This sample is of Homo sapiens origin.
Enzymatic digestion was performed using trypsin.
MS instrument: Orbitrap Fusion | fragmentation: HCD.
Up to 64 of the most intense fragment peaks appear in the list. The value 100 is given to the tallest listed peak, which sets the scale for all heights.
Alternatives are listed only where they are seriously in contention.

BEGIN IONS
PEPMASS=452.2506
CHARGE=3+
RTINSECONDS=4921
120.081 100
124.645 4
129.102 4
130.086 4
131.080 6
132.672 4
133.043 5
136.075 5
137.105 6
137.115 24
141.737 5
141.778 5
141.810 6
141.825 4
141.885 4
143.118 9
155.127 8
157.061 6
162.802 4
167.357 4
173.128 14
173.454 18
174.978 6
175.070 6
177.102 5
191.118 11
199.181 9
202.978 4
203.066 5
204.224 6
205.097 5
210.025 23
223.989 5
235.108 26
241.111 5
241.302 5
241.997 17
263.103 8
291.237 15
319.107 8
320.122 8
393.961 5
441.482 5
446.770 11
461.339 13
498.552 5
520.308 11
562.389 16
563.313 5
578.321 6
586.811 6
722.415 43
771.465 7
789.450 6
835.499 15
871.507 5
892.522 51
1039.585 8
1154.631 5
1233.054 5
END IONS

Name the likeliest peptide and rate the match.
LSDFGLC[Carbamidomethyl]TGLK[Label:13C(6)15N(2)]K[Label:13C(6)15N(2)]
Assignment confidence: near certain
Alternative assignments: none

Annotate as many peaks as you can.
[(120.081, "imm(F)"), (892.522, "y8"), (722.415, "y6"), (235.108, "int(DF-CO)"), (137.115, "y1-H2O"), (562.389, "y5"), (835.499, "y7"), (291.237, "y2"), (173.128, "a2"), (461.339, "y4"), (446.770, "y8^2+"), (520.308, "y9^2+"), (319.107, "int(C[Carbamidomethyl]TG)"), (1039.585, "y9"), (155.127, "y1"), (263.103, "int(DF)"), (320.122, "int(DFG)"), (175.070, "int(SD-CO)"), (1154.631, "y10"), (133.043, "imm(C(cam))"), (203.066, "int(SD)"), (177.102, "int(FG-CO)"), (205.097, "int(FG)")]

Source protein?
Serine/threonine-protein kinase 38 (STK38, Q15208), residues 228 to 239 (not unique: other genes encoding it, 1).

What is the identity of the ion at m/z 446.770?
The signal at m/z 446.770 corresponds to y8^2+, namely the last 8 residues (GLCTGLKK), charge 2+.

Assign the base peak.
That's imm(F) at m/z 120.081, in other words the immonium ion of phenylalanine.

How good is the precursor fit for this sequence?
Computed m/z 452.2505, giving +0.2 ppm error.